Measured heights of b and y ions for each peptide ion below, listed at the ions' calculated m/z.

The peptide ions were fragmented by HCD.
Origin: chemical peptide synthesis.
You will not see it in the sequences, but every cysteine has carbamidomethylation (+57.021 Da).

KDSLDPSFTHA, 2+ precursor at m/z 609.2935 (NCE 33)
<pre>
227.114 ; intensité 690 = y2+
244.129 ; intensité 210 = b2+
328.162 ; intensité 230 = y3+
331.161 ; intensité 50 = b3+
444.245 ; intensité 60 = b4+
475.230 ; intensité 70 = y4+
496.240 ; intensité 30 = b9++
559.272 ; intensité 480 = b5+
562.262 ; intensité 60 = y5+
564.770 ; intensité 100 = b10++
659.315 ; intensité 1000 = y6+
743.357 ; intensité 50 = b7+
774.342 ; intensité 160 = y7+
887.426 ; intensité 50 = y8+
890.425 ; intensité 80 = b8+
974.458 ; intensité 250 = y9+
991.473 ; intensité 240 = b9+
1089.485 ; intensité 200 = y10+
</pre>

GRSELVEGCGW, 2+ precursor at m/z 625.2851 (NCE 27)
<pre>
205.097 ; intensité 710 = y1+
262.119 ; intensité 1000 = y2+
386.203 ; intensité 40 = b7++
414.714 ; intensité 40 = b8++
422.149 ; intensité 190 = y3+
430.204 ; intensité 100 = b4+
479.171 ; intensité 150 = y4+
494.729 ; intensité 40 = b9++
523.240 ; intensité 80 = b10++
543.289 ; intensité 320 = b5+
608.213 ; intensité 240 = y5+
642.357 ; intensité 960 = b6+
707.282 ; intensité 80 = y6+
771.400 ; intensité 880 = b7+
828.421 ; intensité 360 = b8+
988.452 ; intensité 850 = b9+
1045.473 ; intensité 940 = b10+
</pre>

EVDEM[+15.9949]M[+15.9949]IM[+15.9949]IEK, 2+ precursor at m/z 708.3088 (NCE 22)
<pre>
147.113 ; intensité 370 = y1+
229.118 ; intensité 240 = b2+
276.155 ; intensité 460 = y2+
344.145 ; intensité 60 = b3+
389.239 ; intensité 420 = y3+
472.219 ; intensité 180 = y7++
473.188 ; intensité 60 = b4+
536.275 ; intensité 570 = y4+
536.740 ; intensité 180 = y8++
594.253 ; intensité 1000 = y9++
620.223 ; intensité 40 = b5+
643.787 ; intensité 90 = y10++
649.359 ; intensité 250 = y5+
767.259 ; intensité 30 = b6+
796.394 ; intensité 320 = y6+
880.343 ; intensité 60 = b7+
943.430 ; intensité 370 = y7+
1027.378 ; intensité 80 = b8+
1072.472 ; intensité 120 = y8+
1140.462 ; intensité 80 = b9+
1187.499 ; intensité 520 = y9+
1269.505 ; intensité 80 = b10+
</pre>

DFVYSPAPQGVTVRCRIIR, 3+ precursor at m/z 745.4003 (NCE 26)
<pre>
175.119 ; intensité 40 = y1+
263.103 ; intensité 510 = b2+
362.171 ; intensité 410 = b3+
525.234 ; intensité 70 = b4+
612.266 ; intensité 60 = b5+
727.922 ; intensité 100 = y12++
763.441 ; intensité 60 = y13++
811.967 ; intensité 1000 = y14++
855.483 ; intensité 680 = y15++
937.015 ; intensité 870 = y16++
986.549 ; intensité 140 = y17++
1030.541 ; intensité 30 = b18++
</pre>

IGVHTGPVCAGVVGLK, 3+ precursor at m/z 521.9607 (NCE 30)
<pre>
147.113 ; intensité 130 = y1+
171.113 ; intensité 30 = b2+
260.197 ; intensité 70 = y2+
283.158 ; intensité 20 = b6++
317.218 ; intensité 250 = y3+
331.685 ; intensité 80 = b7++
381.219 ; intensité 60 = b8++
402.226 ; intensité 240 = y8++
407.240 ; intensité 80 = b4+
416.287 ; intensité 290 = y4+
461.234 ; intensité 70 = b9++
508.288 ; intensité 100 = b5+
515.355 ; intensité 90 = y5+
525.263 ; intensité 30 = b11++
565.309 ; intensité 310 = b6+
572.377 ; intensité 890 = y6+
643.414 ; intensité 1000 = y7+
647.850 ; intensité 30 = y13++
662.362 ; intensité 90 = b7+
725.895 ; intensité 260 = y15++
761.430 ; intensité 680 = b8+
803.444 ; intensité 780 = y8+
902.513 ; intensité 60 = y9+
921.461 ; intensité 60 = b9+
1049.520 ; intensité 50 = b11+
1056.587 ; intensité 30 = y11+
1157.635 ; intensité 20 = y12+
</pre>